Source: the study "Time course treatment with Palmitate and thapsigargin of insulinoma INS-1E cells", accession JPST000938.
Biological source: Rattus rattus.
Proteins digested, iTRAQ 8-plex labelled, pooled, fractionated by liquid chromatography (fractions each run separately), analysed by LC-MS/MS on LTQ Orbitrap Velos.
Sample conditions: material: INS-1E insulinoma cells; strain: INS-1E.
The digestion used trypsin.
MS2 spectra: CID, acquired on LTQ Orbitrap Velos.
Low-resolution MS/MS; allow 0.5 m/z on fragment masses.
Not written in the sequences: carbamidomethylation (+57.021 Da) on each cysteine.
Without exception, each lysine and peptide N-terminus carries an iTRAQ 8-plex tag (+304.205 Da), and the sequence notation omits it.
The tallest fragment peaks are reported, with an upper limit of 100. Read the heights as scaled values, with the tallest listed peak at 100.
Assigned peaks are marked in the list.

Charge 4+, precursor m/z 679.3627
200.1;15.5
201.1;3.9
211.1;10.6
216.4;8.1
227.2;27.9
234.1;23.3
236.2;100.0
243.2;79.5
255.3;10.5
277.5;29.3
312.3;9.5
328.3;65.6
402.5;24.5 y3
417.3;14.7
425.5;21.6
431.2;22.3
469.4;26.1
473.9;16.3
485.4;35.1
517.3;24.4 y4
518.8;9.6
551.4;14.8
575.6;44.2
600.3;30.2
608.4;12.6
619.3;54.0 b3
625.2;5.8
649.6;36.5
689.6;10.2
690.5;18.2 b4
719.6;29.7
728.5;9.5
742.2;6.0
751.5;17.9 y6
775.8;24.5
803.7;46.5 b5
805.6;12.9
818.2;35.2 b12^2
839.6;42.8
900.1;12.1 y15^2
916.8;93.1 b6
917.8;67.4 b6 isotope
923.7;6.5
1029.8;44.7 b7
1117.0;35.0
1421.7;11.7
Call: DAQALLLLYDITNQSSFDNIR [0.90]
Calculated monoisotopic mass: 2713.4230 Da
Mass error: -0.5 ppm
Share of listed intensity explained: 34%
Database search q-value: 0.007
Source protein: small monomeric GTPase (Rab37, A0A8I6ALE4)
Observed mass: 2713.422 Da